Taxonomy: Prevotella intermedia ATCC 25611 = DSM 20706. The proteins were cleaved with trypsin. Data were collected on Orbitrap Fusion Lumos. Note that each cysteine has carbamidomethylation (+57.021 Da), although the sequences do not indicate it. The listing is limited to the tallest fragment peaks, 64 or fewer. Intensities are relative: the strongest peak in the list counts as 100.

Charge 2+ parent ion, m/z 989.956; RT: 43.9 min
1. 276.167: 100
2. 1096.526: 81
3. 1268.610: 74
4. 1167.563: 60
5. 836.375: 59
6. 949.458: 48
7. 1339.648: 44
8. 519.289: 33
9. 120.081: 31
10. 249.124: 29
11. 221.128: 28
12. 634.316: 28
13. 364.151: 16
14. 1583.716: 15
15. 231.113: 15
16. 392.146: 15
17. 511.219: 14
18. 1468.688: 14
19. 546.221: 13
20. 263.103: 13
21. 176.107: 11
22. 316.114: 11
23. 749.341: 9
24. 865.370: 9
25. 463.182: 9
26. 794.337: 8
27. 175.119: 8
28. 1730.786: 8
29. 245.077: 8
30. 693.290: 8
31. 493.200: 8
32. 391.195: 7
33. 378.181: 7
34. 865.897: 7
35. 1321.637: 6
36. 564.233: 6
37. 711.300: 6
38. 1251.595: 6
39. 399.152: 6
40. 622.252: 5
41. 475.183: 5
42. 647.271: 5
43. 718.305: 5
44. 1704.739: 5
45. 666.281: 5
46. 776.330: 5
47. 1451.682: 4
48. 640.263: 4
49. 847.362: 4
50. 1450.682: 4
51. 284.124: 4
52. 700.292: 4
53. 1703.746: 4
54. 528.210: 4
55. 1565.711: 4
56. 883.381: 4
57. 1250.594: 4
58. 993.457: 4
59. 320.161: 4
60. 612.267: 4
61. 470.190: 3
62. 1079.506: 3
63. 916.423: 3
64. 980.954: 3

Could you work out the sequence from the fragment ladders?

The precursor appears at m/z 989.956 with charge 2+; its neutral mass is 1977.897 Da.

y series, C-terminal residue first, counted from water plus a proton (19.018):
y1 175.119: +156.101 = R
y2 276.167: +101.048 = T
y3 391.195: +115.028 = D
y4 519.289: +128.094 = K
y5 634.316: +115.027 = D
y6 749.341: +115.025 = D
y7 836.375: +87.034 = S
y8 949.458: +113.083 = L/I
y9 1096.526: +147.068 = F
y10 1167.563: +71.037 = A
y11 1268.610: +101.047 = T
y12 1339.648: +71.038 = A
y13 1468.688: +129.040 = E
y14 1583.716: +115.028 = D
y15 1730.786: +147.070 = F
Subtracting the last y ion from MH+: 248.12 = possibly F + T

Starting from a proton (1.007), the b series reads from the N-terminus:
b2 249.124: +248.117 = possibly F + T
b4 511.219: +262.095 = possibly D + F, or M + M
b5 640.263: +129.044 = E
b6 711.300: +71.037 = A
b8 883.381: +172.081 = possibly A + T
b? 1703.746: +820.365 = residues left unassigned
Gap between the last b ion and the whole peptide (MH+, less water): 257.15 = possibly E + K, or R + T

That gives (248.117 Da)FDEATAFLSDDKDTR; these steps do not settle the rest. Each L may be isoleucine.

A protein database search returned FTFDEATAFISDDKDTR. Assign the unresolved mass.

248.117: FT, 248.116 by calculation
The whole peptide comes to 1977.896 Da, against 1977.897 measured.

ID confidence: 99%
Peak assignments: 175.119 is y1 +R; 276.167 is y2 +T; 391.195 is y3 +D; 519.289 is y4 +K; 634.316 is y5 +D; 749.341 is y6 +D; 836.375 is y7 +S; 949.458 is y8 +I; 1096.526 is y9 +F; 1167.563 is y10 +A; 1268.610 is y11 +T; 1339.648 is y12 +A; 1468.688 is y13 +E; 1583.716 is y14 +D; 1730.786 is y15 +F; 865.897 is y15²⁺; 916.423 is y16²⁺ +T; 249.124 is b2 +FT; 511.219 is b4 +FD; 640.263 is b5 +E; 711.300 is b6 +A; 883.381 is b8 +TA; 1703.746 is b15; 1079.506 is y9-NH3; 1250.594 is y11-H2O; 1251.595 is y11-NH3; 1321.637 is y12-H2O; 1450.682 is y13-H2O; 1565.711 is y14-H2O; 231.113 is b2-H2O; 378.181 is b3-H2O; 622.252 is b5-H2O; 693.290 is b6-H2O; 794.337 is b7-H2O; 865.370 is b8-H2O; 221.128 is a2; 612.267 is a5; 980.954 is parent-H2O²⁺; 245.077 is internal DE; 263.103 is internal FD; 316.114 is internal DEA; 320.161 is internal TAF; 364.151 is internal TFD; 392.146 is internal FDE; 463.182 is internal FDEA; 120.081 is imm(F); 1451.682 is y13-H2O iso1; 1704.739 is b15 iso1